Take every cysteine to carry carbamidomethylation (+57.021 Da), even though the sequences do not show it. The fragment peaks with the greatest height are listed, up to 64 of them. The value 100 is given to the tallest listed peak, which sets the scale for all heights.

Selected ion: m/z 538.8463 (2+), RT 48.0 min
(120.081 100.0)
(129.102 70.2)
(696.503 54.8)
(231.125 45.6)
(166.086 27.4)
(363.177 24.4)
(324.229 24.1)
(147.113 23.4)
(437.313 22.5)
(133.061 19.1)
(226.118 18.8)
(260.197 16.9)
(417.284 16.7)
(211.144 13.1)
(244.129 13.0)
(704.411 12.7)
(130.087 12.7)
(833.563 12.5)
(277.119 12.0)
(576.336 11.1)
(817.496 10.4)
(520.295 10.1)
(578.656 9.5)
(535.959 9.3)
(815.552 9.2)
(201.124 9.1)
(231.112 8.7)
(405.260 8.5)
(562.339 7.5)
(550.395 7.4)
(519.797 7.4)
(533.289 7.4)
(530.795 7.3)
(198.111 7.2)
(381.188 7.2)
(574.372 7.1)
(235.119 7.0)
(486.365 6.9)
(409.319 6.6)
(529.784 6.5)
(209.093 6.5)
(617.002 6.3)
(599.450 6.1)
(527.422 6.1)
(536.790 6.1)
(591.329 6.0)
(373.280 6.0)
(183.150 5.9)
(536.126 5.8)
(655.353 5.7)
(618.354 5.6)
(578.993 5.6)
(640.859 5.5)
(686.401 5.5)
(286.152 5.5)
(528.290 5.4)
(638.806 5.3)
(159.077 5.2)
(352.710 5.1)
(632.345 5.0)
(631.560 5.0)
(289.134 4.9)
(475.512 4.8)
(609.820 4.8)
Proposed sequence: DKHPIIILK
P(correct): 0.99
Modifications: none
Calculated monoisotopic mass: 1075.6754 Da
Precursor mass error: +2.5 ppm
Intensity explained: 46%
Observed mass: 1075.678 Da
Stretches of unproven order: D1-K2
Matched peaks: 129.102 y1-H2O | 130.087 y1-NH3 | 147.113 y1 | 226.118 b2-H2O | 231.112 b4-NH3++ | 244.129 b2 | 260.197 y2 | 324.229 PII internal | 352.710 b6++ | 363.177 b3-H2O | 373.280 y3 | 381.188 b3 | 417.284 y7++ | 437.313 PIII internal | 486.365 y4 | 550.395 PIIIL internal | 591.329 b5 | 599.450 y5 | 686.401 b6-H2O | 696.503 y6 | 704.411 b6 | 817.496 b7 | 833.563 y7

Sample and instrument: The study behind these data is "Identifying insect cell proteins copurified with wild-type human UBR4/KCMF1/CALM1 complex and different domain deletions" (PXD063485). Species: Trichoplusia ni. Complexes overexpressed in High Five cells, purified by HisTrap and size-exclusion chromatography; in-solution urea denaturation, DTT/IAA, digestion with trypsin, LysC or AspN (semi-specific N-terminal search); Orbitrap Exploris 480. Recorded for this sample: strain: High Five cells; material: purified recombinant human UBR4/KCMF1/CALM1 complex with copurified insect proteins; extract: HisTrap affinity and size-exclusion purification. Digested with Asp-N. Instrument and fragmentation method: Orbitrap Exploris 480, HCD.